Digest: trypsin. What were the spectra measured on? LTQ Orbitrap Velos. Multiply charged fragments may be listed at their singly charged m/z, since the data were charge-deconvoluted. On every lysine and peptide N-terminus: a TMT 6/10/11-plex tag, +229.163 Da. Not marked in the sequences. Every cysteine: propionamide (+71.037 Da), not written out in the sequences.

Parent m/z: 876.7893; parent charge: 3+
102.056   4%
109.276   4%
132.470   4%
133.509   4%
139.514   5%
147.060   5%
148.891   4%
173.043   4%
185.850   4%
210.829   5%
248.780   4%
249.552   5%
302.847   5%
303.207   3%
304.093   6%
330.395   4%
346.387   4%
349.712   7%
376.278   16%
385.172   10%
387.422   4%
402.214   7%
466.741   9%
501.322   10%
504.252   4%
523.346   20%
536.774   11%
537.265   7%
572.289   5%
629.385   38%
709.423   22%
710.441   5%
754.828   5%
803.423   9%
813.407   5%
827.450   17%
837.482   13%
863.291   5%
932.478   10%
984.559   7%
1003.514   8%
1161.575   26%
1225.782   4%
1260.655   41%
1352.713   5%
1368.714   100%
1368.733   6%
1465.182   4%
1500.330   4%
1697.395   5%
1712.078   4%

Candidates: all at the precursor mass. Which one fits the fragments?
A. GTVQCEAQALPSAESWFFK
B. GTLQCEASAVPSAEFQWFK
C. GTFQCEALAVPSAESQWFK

B, that is, GTLQCEASAVPSAEFQWFK.

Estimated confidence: 99%
Marked peaks: 102.056: imm(E), 376.278: y1, 385.172: internal PSAE, 501.322: b3, 523.346: y2, 629.385: b4, 709.423: y3, 803.423: b5, 837.482: y4, 932.478: b6, 984.559: y5, 1003.514: b7, 1161.575: b9, 1260.655: b10, 1368.714: y9